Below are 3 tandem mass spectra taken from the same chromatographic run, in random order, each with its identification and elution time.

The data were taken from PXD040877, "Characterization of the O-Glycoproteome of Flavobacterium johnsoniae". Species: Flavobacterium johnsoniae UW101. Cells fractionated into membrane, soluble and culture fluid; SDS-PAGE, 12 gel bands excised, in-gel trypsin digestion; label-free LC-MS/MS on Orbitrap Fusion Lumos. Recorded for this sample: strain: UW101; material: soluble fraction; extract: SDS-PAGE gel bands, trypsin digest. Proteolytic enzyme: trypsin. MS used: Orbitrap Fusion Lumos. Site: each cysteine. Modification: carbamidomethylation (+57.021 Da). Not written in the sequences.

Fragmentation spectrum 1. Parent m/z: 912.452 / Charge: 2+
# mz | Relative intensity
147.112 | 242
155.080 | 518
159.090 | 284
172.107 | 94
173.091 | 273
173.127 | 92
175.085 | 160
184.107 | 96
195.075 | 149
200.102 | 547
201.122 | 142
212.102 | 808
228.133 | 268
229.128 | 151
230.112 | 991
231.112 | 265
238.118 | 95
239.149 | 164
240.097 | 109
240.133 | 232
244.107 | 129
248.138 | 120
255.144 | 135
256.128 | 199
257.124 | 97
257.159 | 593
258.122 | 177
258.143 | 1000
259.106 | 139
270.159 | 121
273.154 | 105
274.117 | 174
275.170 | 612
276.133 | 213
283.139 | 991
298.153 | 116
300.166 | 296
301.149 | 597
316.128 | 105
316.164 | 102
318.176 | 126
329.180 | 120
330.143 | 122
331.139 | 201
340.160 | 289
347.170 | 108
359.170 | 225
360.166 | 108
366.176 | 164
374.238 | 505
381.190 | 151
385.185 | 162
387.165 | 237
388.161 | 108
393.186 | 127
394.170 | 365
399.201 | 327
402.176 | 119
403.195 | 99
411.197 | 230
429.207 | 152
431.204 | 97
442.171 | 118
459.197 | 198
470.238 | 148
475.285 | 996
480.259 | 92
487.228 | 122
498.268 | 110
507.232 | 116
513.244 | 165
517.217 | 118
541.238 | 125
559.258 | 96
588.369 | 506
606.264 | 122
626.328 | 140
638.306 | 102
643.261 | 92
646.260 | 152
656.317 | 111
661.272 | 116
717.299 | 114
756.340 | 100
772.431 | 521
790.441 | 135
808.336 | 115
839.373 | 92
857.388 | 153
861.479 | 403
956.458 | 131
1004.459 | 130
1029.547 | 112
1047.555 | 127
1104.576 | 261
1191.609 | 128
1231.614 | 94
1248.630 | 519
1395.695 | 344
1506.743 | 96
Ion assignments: y1 (147.11); internal AT-H2O (155.08); imm(W) (159.09); a3 (172.11); internal AT (173.09); internal TV-CO (173.13); b3 (200.10); internal TV (201.12); internal TQ-H2O (212.10); internal VQ (228.13); internal TQ (230.11); internal GW (244.11); internal QF-CO (248.14); y2-H2O (257.16); internal WA (258.12); y2-NH3 (258.14); a4 (273.15); internal AW[Oxidation] (274.12); y2 (275.17); internal QF (276.13); b4-H2O (283.14); b4 (301.15); internal W[Oxidation]L (316.16); internal TVQ (329.18); internal SGW (331.14); y3 (374.24); internal GSGW (388.16); internal SGWA (402.18); b5-H2O (411.20); b5 (429.21); y4 (475.29); internal GWAW[Oxidation] (517.22); y5 (588.37); y6-H2O (772.43); y6 (790.44); y7 (861.48); y8-H2O (1029.55); y8 (1047.56); y9 (1104.58); y10 (1191.61); y11-NH3 (1231.61); y11 (1248.63); y12 (1395.70)
Ranked matches:
- AGATQFGSGWAW[Oxidation]LTVQK | 0.90
Eluted at 40.8 min

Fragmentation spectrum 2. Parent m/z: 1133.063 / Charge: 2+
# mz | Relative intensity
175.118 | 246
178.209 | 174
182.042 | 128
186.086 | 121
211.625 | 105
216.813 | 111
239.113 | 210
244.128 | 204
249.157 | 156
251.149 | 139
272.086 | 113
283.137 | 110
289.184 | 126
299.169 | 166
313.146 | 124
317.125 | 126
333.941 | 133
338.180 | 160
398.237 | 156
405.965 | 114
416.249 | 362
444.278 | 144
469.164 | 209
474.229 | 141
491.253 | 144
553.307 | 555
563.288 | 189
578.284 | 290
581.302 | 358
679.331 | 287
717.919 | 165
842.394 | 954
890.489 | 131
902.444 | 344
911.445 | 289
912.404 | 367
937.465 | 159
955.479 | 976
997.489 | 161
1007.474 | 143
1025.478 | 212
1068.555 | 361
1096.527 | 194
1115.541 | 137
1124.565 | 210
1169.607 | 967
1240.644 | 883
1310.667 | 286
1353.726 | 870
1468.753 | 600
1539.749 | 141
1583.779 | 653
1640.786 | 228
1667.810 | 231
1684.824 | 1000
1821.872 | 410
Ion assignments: y1 (175.12); internal HT (239.11); b2 (244.13); internal IH (251.15); b3-H2O (313.15); internal SIH (338.18); internal HTDD (469.16); y5-NH3 (474.23); y5 (491.25); a5 (553.31); b5-H2O (563.29); y6 (578.28); b5 (581.30); y7 (679.33); y8 (842.39); y17-H2O²⁺ (902.44); y17²⁺ (911.45); b8 (912.40); y9-H2O (937.47); y9 (955.48); a9 (997.49); b9-H2O (1007.47); b9 (1025.48); y10 (1068.56); b10 (1096.53); y11 (1169.61); y12 (1240.64); y13 (1353.73); y14 (1468.75); y15 (1583.78); y16-NH3 (1667.81); y16 (1684.82); y17 (1821.87)
Ranked matches:
- KDSIHTDDLATIIYTSGTTGR | 0.99
Eluted at 33.3 min

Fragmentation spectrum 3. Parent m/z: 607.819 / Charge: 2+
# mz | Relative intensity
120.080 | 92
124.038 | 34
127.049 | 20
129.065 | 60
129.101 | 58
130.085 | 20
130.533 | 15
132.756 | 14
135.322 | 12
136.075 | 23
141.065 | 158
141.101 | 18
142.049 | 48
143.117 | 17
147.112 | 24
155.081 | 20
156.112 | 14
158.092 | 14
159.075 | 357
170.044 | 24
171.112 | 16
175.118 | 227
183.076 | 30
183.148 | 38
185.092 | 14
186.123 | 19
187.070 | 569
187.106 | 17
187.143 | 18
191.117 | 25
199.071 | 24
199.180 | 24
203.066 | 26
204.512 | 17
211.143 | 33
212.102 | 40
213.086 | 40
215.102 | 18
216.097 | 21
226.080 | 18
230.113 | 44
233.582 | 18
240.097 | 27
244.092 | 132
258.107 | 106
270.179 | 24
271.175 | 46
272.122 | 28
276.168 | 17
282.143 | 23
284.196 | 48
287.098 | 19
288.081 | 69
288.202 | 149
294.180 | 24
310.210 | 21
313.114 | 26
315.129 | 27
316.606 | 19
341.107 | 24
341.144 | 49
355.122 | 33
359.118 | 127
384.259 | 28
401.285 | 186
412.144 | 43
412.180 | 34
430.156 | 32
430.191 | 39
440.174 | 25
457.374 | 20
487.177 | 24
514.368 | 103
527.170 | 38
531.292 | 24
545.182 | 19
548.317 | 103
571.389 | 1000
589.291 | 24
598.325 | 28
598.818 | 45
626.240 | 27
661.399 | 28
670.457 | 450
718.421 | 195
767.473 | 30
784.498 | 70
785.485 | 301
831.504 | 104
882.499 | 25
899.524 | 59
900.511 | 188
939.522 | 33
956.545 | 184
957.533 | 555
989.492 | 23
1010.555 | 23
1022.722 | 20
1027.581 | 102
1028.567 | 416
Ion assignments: internal AG (129.07); internal GL-CO (143.12); y1-NH3 (158.09); a2 (159.08); internal GL (171.11); y1 (175.12); b2 (187.07); internal N[Deamidated]V-CO (187.11); internal N[Deamidated]V (215.10); a3 (230.11); b3-H2O (240.10); internal AGD (244.09); b3 (258.11); internal VGL (270.18); y2-NH3 (271.18); internal N[Deamidated]VG (272.12); internal GLL (284.20); internal GDN[Deamidated] (288.08); y2 (288.20); b4 (315.13); internal AGDN[Deamidated] (359.12); y3-NH3 (384.26); y3 (401.29); b5-H2O (412.14); b5 (430.16); y4 (514.37); b6-H2O (527.17); b6 (545.18); y5 (571.39); precursor-H2O²⁺ (598.82); b7-H2O (626.24); y6 (670.46); y7 (785.49); y8-H2O (882.50); y8 (900.51); y9-H2O (939.52); y9 (957.53); y10-H2O (1010.56); y10 (1028.57)
Ranked matches:
- GEAGDN[Deamidated]VGLLLR | 0.99
Eluted at 35.6 min